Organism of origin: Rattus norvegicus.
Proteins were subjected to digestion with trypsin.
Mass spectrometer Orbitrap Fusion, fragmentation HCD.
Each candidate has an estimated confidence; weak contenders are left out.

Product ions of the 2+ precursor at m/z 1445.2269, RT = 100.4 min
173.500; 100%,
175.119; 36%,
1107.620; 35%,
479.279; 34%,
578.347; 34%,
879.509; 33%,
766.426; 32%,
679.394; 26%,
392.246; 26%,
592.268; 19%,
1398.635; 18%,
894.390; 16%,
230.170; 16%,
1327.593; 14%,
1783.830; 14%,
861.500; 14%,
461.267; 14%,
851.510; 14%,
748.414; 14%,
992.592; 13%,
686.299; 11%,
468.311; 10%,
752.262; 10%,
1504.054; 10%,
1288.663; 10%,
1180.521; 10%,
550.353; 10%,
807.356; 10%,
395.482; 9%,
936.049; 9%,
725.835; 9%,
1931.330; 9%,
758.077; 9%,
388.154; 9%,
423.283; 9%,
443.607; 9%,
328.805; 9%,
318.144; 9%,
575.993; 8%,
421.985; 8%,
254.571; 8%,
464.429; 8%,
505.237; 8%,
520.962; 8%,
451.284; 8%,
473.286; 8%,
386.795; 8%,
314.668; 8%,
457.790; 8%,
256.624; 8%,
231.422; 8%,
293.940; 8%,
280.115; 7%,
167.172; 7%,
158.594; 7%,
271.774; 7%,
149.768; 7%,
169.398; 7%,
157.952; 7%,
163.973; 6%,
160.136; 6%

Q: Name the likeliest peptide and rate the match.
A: [TMTpro]-SSVTSLLDGLSQAFGEVSSQSGGTDR - 99%

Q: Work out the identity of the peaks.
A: 175.119 y1; 392.246 b1; 451.284 a2; 461.267 b2-18; 479.279 b2; 505.237 y5; 550.353 a3; 578.347 b3; 592.268 y6; 679.394 b4; 748.414 b5-18; 766.426 b5; 807.356 y8; 851.510 a6; 861.500 b6-18; 879.509 b6; 894.390 y9; 992.592 b7; 1107.620 b8

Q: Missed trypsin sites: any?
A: Missed cleavages: none.